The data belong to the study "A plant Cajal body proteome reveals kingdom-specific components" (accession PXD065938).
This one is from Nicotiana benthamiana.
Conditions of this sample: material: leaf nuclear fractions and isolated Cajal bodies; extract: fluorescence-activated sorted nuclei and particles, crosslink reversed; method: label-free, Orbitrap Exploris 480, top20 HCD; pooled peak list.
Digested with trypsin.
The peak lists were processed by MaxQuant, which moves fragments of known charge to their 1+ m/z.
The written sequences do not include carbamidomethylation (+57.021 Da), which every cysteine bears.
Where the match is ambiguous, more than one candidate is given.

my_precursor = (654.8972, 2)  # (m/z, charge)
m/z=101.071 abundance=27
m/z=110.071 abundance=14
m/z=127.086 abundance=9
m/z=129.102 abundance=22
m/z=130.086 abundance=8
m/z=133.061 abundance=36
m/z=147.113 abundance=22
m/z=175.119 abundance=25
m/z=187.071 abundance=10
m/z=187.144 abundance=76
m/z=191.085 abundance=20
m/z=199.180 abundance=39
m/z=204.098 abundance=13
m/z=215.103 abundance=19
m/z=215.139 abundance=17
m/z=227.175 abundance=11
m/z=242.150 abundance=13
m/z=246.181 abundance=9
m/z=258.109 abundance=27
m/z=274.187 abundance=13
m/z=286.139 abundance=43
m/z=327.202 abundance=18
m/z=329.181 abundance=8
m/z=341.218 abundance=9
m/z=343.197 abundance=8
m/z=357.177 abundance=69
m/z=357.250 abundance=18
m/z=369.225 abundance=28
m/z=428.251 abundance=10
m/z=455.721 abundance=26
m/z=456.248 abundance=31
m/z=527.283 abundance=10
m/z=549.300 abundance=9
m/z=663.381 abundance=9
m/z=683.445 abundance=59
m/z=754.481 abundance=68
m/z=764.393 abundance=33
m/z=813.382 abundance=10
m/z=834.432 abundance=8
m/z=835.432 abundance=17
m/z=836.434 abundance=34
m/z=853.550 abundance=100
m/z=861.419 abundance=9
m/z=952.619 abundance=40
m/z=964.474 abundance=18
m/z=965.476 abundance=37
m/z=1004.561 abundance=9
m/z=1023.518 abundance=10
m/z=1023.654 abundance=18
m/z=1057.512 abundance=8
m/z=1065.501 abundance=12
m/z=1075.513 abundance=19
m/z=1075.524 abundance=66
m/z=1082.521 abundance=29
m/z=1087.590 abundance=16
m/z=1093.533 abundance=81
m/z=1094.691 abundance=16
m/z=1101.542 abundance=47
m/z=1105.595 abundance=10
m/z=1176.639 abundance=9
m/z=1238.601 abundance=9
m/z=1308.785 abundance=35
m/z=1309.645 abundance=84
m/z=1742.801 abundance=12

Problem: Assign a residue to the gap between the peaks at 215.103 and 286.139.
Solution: They sit 71.036 apart, and that matches alanine (A) (residue mass 71.037).

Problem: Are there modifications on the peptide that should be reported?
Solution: Nope.

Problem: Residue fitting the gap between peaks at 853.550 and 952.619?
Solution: The two peaks differ by 99.069; this matches valine (V), residue mass 99.068.

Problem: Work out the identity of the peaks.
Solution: 147.113 y1+, 357.250 y3+, 683.445 y6+, 754.481 y7+, 853.550 y8+, 952.619 y9+, 1023.654 y10+, 1094.691 y11+, 215.103 b2+, 286.139 b3+, 357.177 b4+, 456.248 b5+, 129.102 y1-H2O+, 130.086 y1-NH3+, 329.181 a4+, 428.251 a5+, 1308.785 precursor+, 242.150 int AAV, 258.109 int DAA, 327.202 int PTK, 341.218 int AAVV

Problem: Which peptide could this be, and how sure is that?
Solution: VDAAVVAPTKPLK
Conf.: 0.99
Next best: none